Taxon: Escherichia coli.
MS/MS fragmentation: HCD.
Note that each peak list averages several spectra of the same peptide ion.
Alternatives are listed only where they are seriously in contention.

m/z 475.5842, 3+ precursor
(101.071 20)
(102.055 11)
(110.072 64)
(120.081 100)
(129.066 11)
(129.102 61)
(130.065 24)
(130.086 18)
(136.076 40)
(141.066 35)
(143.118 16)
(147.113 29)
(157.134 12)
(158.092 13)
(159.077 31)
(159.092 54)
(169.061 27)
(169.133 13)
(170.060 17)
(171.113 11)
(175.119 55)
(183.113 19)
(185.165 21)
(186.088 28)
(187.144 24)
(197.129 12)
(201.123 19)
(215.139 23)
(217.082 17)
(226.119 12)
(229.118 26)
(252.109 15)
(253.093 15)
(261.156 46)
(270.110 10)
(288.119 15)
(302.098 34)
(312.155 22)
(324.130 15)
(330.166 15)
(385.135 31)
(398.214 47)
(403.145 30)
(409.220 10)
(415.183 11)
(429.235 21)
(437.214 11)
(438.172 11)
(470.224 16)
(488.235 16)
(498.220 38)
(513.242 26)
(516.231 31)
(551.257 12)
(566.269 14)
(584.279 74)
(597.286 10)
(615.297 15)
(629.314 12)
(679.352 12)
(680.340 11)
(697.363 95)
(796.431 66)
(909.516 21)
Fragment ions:
m/z 147.113: y1+ +K
m/z 261.156: y2+ +N
m/z 398.214: y3+ +H
m/z 513.242: y4+ +D
m/z 584.279: y5+ +A
m/z 697.363: y6+ +I
m/z 796.431: y7+ +V
m/z 909.516: y8+ +L
m/z 229.118: b2+ +LD
m/z 415.183: b4+ +AD
m/z 516.231: b5+ +T
m/z 629.314: b6+ +L
m/z 129.102: y1-H2O+
m/z 130.086: y1-NH3+
m/z 566.269: y5-H2O+
m/z 679.352: y6-H2O+
m/z 680.340: y6-NH3+
m/z 498.220: b5-H2O+
m/z 201.123: a2+
m/z 488.235: a5+
m/z 270.110: internal ADT-H2O
m/z 288.119: internal ADT
m/z 302.098: internal DAD
m/z 312.155: internal DTL-H2O
m/z 324.130: internal ADH
m/z 330.166: internal DTL
m/z 403.145: internal DADT
m/z 429.235: internal DTLV
m/z 437.214: internal IADH
m/z 438.172: internal ADHN
m/z 110.072: imm(H)
Rank 1: LDADTLVIADHNK 0.99
Modified residues: none; Molecular formula: C61H101N17O22; Monoisotopic mass: 1423.7307 Da; Backbone bonds with an ion: 10 of 12; Order taken from the database: L1-D2, A3-D4